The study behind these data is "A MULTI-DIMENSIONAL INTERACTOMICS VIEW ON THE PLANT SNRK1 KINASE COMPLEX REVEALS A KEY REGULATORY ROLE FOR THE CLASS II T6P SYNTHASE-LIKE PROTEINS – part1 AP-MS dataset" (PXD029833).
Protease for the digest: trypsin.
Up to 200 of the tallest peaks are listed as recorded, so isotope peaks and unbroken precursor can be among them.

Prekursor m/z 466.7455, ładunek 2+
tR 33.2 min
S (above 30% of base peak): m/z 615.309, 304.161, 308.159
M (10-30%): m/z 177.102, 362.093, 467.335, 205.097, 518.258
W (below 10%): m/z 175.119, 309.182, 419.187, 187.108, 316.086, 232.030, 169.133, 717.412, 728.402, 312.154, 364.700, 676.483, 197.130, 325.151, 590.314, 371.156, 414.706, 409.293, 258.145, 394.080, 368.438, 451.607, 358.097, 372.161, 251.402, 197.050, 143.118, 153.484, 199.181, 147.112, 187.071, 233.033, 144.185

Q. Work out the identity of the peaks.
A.
175.12: y1 +R
304.16: y2 +E
419.19: y3 +D
518.26: y4 +V
615.31: y5 +P
308.16: y5^2
728.40: y6 +I
364.70: y6^2
205.10: b2 +GF
177.10: a2
169.13: internal-PV-28
197.13: internal-PV
312.15: internal-PVD

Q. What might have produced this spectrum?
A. GFIPVDER
Match confidence: very strong, 99%
Other contenders: -

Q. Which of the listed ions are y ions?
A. y1, y2, y3, y4, y5 and y6.

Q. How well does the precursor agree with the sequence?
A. The m/z should be 466.7454 in theory, so the error is +0.1 ppm.